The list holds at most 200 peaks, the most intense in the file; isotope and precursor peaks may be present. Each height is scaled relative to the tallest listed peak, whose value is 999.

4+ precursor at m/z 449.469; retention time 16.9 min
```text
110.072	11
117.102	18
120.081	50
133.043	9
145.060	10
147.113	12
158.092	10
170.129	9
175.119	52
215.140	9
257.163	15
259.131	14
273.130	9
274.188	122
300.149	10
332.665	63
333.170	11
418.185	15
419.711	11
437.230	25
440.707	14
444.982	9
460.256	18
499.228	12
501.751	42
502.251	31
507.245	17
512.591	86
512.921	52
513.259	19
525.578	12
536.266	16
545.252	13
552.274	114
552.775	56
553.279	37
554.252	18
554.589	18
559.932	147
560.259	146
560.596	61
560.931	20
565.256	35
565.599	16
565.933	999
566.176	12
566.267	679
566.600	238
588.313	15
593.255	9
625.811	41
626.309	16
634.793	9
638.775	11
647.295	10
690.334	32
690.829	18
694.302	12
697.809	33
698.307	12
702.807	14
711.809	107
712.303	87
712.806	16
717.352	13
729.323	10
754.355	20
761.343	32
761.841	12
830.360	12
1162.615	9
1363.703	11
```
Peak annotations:
m/z 120.081: F immonium
m/z 133.043: C(cam) immonium
m/z 158.092: y1-NH3
m/z 175.119: y1
m/z 257.163: y2-NH3
m/z 273.130: b4²⁺
m/z 274.188: y2
m/z 437.230: y7²⁺
m/z 460.256: y4
m/z 501.751: y8²⁺
m/z 502.251: y8²⁺ iso1
m/z 512.591: y12³⁺
m/z 512.921: y12³⁺ iso1
m/z 513.259: y12³⁺ iso2
m/z 545.252: b4
m/z 552.274: y9²⁺
m/z 552.775: y9²⁺ iso1
m/z 553.279: y9²⁺ iso2
m/z 565.933: y13³⁺
m/z 566.267: y13³⁺ iso1
m/z 566.600: y13³⁺ iso2
m/z 588.313: y5
m/z 593.255: internal C[+57.0215]REF
m/z 625.811: y10²⁺
m/z 626.309: y10²⁺ iso1
m/z 690.334: y11²⁺
m/z 690.829: y11²⁺ iso1
m/z 717.352: y6
m/z 761.343: b12²⁺
m/z 761.841: b12²⁺ iso1
Top hit: VC[+57.0215]REFTEREQGEVR - 99%
Modified residues: carbamidomethylation on C2 | Formula: C73H119N25O26S | Theoretical neutral mass: 1793.8479 Da | Explained intensity: 72% | Cleavages seen: 12 of 13 | Stretches of unproven order: G11-E12

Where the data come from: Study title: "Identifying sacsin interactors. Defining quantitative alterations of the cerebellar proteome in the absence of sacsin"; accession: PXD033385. Species listed for the study: Homo sapiens and Mus musculus. Recorded for this sample: strain: C57BL/6; material: cerebellum; genotype: Sacs knockout; extract: whole tissue lysate (8 M urea); method: Orbitrap Exploris 480. For digestion, trypsin was used. The technique used to fragment the peptides was HCD.